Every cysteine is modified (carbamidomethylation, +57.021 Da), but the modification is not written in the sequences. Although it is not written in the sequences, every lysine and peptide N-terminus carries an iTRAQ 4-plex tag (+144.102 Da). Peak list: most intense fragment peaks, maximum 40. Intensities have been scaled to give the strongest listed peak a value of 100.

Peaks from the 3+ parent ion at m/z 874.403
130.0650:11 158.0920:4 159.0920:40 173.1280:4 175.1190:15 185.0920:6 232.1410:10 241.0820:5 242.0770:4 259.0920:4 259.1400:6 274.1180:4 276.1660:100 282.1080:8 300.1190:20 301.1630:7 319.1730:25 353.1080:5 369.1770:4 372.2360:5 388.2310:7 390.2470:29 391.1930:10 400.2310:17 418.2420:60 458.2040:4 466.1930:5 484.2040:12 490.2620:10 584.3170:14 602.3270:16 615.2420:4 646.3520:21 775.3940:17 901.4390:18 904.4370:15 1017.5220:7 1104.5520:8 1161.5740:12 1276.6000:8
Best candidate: SSVPSPSDWEEDGSLEEGVVDTR
Estimated probability: 99%
Alternative assignments: nothing close
Molecular formula: C107[13C]3H169N28[15N]O45; Bond coverage: 16 of 22; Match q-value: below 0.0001
Marked peaks: y1 +R 175.12 | y2 +T 276.17 | y3 +D 391.19 | y4 +V 490.26 | y6 +GV 646.35 | y7 +E 775.39 | y8 +E 904.44 | y9 +L 1017.52 | y10 +S 1104.55 | y11 +G 1161.57 | y12 +D 1276.60 | b1 +S 232.14 | b2 +S 319.17 | b3 +V 418.24 | b5 +PS 602.33 | b8 +PSD 901.44 | y1-17 158.09 | y2-17 259.14 | b2-18 301.16 | b3-18 400.23 | b5-18 584.32 | a3 390.25 | internal PS 185.09 | internal EE-18 241.08 | internal EE 259.09 | internal PSD-18 282.11 | internal PSD 300.12 | internal PSPS 369.18 | internal PSPSD 484.20 | internal PSDWE 615.24 | imm. W 159.09

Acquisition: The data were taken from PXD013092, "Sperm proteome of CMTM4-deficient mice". The sample was obtained from Mus musculus. Sample conditions: material: sperm; itraq mix: Cmtm4 knockout and wild type. Protease: trypsin. Instrument: Q Exactive.